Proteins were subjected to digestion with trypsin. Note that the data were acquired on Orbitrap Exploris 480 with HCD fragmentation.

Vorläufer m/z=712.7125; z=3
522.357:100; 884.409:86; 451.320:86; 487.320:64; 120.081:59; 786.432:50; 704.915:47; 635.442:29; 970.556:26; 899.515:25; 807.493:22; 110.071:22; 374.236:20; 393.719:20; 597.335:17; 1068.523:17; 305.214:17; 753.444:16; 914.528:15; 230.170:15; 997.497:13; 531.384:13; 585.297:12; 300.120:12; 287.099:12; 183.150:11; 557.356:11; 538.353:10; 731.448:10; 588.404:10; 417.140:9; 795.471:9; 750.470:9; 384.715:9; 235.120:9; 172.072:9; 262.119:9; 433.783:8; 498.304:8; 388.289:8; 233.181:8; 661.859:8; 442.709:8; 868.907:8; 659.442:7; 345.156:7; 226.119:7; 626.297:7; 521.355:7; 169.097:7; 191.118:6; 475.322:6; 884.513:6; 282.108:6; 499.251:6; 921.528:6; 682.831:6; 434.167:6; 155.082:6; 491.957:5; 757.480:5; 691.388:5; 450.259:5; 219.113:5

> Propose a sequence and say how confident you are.
  [TMTpro]-S[Phospho]LPSDLAFNGDLAK[TMTpro] (confidence 0.99)

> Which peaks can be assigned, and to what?
y2 522.357; b5 884.409; y1 451.320; b2-H3PO4 487.320; imm(F) 120.081; b5-H3PO4 786.432; y3 635.442; b7-H3PO4 970.556; b6-H3PO4 899.515; y5 807.493; b7 1068.523; tag ion 305.214; b6 997.497; b2 585.297; int PSD 300.120; int NGD 287.099; y4 750.470; int NG 172.072; int FN 262.119; int AF-CO 191.118; int PSD-H2O 282.108; y6 921.528; int FNGD 434.167; int AF 219.113

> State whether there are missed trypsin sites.
The peptide contains none.

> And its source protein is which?
182 kDa tankyrase-1-binding protein (TNKS1BP1, Q9C0C2), residues 244 to 257.